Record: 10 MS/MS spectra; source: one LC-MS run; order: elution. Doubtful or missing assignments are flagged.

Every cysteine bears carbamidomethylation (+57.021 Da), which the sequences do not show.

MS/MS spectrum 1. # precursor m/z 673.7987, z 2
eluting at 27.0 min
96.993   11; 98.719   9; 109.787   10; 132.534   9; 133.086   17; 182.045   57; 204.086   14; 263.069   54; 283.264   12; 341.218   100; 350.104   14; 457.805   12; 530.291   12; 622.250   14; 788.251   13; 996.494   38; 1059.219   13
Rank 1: DM[Oxidation]SPSEGDVAPPK via the M+1 peak (prob. 60%)
Fragment ions:
  341.218 y3+
  996.494 y10+
  263.069 b2+
  350.104 b3+

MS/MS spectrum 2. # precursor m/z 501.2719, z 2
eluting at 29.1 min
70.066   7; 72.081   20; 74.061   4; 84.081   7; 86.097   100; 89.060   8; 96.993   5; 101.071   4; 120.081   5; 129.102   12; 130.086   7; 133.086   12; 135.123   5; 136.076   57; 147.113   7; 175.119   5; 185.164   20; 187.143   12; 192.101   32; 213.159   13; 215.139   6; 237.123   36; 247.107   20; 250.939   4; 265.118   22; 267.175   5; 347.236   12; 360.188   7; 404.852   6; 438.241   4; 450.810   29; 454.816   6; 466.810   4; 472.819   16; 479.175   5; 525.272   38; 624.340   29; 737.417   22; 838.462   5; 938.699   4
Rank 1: YTIVSGNNK[Label:13C(6)] (prob. 99%)
Fragment ions:
  267.175 y2+
  438.241 y4+
  525.272 y5+
  624.340 y6+
  737.417 y7+
  265.118 b2+
  135.123 y1-H2O+
  247.107 b2-H2O+
  360.188 b3-H2O+
  237.123 a2+
  185.164 IV-CO internal
  187.143 TI-CO internal
  213.159 IV internal
  215.139 TI internal
  72.081 imm V
  74.061 imm T
  86.097 imm L/I
  136.076 imm Y

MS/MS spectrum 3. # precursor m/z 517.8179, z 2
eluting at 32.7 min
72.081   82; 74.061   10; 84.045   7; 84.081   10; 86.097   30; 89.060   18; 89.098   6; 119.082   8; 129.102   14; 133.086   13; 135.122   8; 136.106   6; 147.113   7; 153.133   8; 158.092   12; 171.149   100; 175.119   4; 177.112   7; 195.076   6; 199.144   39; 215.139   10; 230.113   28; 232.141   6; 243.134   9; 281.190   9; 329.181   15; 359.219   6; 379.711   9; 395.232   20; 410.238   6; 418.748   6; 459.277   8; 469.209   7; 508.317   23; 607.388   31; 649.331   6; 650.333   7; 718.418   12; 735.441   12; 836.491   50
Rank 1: VVTQVINGAK[Label:13C(6)] (prob. 99%)
Fragment ions:
  153.133 y1+
  281.190 y3+
  395.232 y4+
  508.317 y5+
  607.388 y6+
  735.441 y7+
  836.491 y8+
  418.748 y8++
  199.144 b2+
  135.122 y1-H2O+
  136.106 y1-NH3+
  718.418 y7-NH3+
  459.277 y9-H2O++
  410.238 b4-H2O+
  171.149 a2+
  230.113 TQ internal
  329.181 VTQ internal
  72.081 imm V
  74.061 imm T
  84.045 imm Q-NH3
  86.097 imm L/I

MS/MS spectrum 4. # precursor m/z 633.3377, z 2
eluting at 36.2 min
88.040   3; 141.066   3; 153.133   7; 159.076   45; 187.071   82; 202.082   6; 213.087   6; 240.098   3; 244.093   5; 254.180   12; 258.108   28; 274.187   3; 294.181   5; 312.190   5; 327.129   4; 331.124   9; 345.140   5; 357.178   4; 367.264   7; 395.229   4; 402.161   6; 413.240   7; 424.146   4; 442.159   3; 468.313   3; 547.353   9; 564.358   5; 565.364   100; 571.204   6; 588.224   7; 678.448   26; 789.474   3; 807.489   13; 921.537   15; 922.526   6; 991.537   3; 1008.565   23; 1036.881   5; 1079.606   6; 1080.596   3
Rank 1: DAASNEIPTLTK[Label:13C(6)] (prob. 99%)
Fragment ions:
  153.133 y1+
  254.180 y2+
  367.264 y3+
  468.313 y4+
  565.364 y5+
  678.448 y6+
  807.489 y7+
  921.537 y8+
  1008.565 y9+
  1079.606 y10+
  187.071 b2+
  258.108 b3+
  345.140 b4+
  588.224 b6+
  547.353 y5-H2O+
  789.474 y7-H2O+
  991.537 y9-NH3+
  240.098 b3-H2O+
  327.129 b4-H2O+
  442.159 b5-NH3+
  571.204 b6-NH3+
  88.040 a1+
  159.076 a2+
  202.082 SN internal
  244.093 NE internal
  294.181 IPT-H2O internal
  312.190 IPT internal
  331.124 SNE internal
  357.178 NEI internal
  402.161 ASNE internal
  413.240 PTLT internal

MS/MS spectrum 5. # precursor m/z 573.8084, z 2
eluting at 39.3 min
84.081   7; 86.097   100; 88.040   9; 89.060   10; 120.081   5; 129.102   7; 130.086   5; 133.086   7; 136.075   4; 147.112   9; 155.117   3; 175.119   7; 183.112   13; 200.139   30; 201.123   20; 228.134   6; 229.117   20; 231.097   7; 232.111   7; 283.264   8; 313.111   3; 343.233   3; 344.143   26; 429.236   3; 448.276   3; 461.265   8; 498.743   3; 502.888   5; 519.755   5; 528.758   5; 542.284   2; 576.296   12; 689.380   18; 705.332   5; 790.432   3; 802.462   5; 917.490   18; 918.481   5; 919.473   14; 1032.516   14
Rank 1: IDDLIDNTVK via the M+1 peak (prob. 99%)
Fragment ions:
  147.112 y1+
  461.265 y4+
  576.296 y5+
  689.380 y6+
  802.462 y7+
  917.490 y8+
  1032.516 y9+
  229.117 b2+
  344.143 b3+
  129.102 y1-H2O+
  130.086 y1-NH3+
  201.123 a2+
  84.081 imm K-NH3
  86.097 imm L/I
  88.040 imm D

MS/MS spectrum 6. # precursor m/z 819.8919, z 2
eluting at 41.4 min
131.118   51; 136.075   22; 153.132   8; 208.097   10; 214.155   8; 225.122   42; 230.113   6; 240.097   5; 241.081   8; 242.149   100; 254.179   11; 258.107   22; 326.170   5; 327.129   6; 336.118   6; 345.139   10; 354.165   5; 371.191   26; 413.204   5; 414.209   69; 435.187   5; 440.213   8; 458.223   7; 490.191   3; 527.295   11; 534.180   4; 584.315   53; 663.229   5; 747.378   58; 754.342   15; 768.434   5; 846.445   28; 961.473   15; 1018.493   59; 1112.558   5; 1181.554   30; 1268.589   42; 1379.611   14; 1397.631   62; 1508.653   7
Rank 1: IQESYGDVYGICTK[Label:13C(6)] (prob. 99%)
Fragment ions:
  153.132 y1+
  254.179 y2+
  414.209 y3+
  527.295 y4+
  584.315 y5+
  747.378 y6+
  846.445 y7+
  961.473 y8+
  1018.493 y9+
  1181.554 y10+
  1268.589 y11+
  1397.631 y12+
  242.149 b2+
  371.191 b3+
  458.223 b4+
  1379.611 y12-H2O+
  1508.653 y13-NH3+
  754.342 y13-H2O++
  225.122 b2-NH3+
  354.165 b3-NH3+
  440.213 b4-H2O+
  214.155 a2+
  230.113 QE-CO internal
  240.097 QE-H2O internal
  258.107 QE internal
  327.129 QES-H2O internal
  336.118 YGD internal
  345.139 QES internal
  435.187 YGDV internal
  136.075 imm Y

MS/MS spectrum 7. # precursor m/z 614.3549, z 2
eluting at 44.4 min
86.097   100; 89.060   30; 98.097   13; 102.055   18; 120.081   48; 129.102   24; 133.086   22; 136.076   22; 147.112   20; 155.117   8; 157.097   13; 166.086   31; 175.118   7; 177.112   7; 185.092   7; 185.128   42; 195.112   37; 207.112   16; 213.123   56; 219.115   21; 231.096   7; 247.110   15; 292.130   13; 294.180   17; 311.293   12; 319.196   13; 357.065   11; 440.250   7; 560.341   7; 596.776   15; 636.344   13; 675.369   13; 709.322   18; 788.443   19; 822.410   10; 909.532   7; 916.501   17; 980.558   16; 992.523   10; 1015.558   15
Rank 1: [Delta:H(2)C(2)]-VSVQLDQLTAK (prob. 80%)
Fragment ions:
  147.112 y1+
  319.196 y3+
  560.341 y5+
  675.369 y6+
  788.443 y7+
  916.501 y8+
  213.123 b2+
  440.250 b4+
  129.102 y1-H2O+
  195.112 b2-H2O+
  294.180 b3-H2O+
  992.523 b9-H2O+
  98.097 a1+
  185.128 a2+
  86.097 imm L/I

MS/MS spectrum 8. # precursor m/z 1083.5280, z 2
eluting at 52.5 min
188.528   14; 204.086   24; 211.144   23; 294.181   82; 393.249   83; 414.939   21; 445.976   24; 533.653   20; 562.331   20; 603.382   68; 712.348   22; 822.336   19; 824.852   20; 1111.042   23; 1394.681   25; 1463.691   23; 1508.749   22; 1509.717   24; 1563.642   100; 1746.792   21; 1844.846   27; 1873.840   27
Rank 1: TSQGNAVNPVWEEEPIVFK, carrying a sodium ion in place of a proton (+21.982 Da) at an undetermined site (prob. 40%)
Fragment ions:
  294.181 y2+
  393.249 y3+
  603.382 y5+
  1394.681 y11+
  1508.749 y12+
  1563.642 b14+
  211.144 PI internal

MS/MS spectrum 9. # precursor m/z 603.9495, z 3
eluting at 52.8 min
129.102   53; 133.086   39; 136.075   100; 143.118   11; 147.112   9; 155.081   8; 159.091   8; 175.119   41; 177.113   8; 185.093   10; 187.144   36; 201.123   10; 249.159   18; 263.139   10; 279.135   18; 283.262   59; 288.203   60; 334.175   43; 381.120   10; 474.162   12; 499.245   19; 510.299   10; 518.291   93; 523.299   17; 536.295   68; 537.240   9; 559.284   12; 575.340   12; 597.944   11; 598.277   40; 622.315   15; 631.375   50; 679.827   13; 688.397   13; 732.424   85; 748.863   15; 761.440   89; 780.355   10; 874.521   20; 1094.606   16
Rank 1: EANHDGDFGITLTELR + a sodium ion in place of a proton (+21.982 Da) (site open) (prob. 90%)
Fragment ions:
  175.119 y1+
  288.203 y2+
  518.291 y4+
  631.375 y5+
  732.424 y6+
  622.315 y11++
  679.827 y12++
  499.245 y13+++
  474.162 b9-H2O++
  597.944 prec-H2O+++
  598.277 prec-NH3+++

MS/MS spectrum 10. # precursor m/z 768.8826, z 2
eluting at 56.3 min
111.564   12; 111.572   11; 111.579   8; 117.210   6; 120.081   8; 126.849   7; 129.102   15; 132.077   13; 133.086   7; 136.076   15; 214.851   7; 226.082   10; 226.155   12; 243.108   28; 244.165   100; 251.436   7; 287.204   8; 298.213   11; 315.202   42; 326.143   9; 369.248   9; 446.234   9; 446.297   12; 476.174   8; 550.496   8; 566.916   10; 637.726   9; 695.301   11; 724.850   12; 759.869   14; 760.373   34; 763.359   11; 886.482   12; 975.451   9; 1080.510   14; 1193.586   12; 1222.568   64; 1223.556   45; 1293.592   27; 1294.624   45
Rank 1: NQTLTDWLLDAPK with a sodium ion in place of a proton (+21.982 Da) (unlocalised) (prob. 30%)
Fragment ions:
  244.165 y2+
  315.202 y3+
  243.108 b2+
  695.301 b6+
  1222.568 b10+
  129.102 y1-H2O+
  226.155 y2-H2O+
  226.082 b2-NH3+
  326.143 b3-H2O+
  760.373 prec-NH3++

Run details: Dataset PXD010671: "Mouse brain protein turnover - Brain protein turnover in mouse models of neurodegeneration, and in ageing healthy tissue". The origin of the sample is Mus musculus. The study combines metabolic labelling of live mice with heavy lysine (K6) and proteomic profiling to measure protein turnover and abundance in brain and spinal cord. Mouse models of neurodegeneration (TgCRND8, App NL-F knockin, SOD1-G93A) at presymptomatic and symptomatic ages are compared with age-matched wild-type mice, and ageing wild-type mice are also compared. The sample: medium: heavy lysine (13C6-lysine) diet. Digestion: trypsin. Tandem mass spectra were obtained on Q Exactive by means of HCD fragmentation.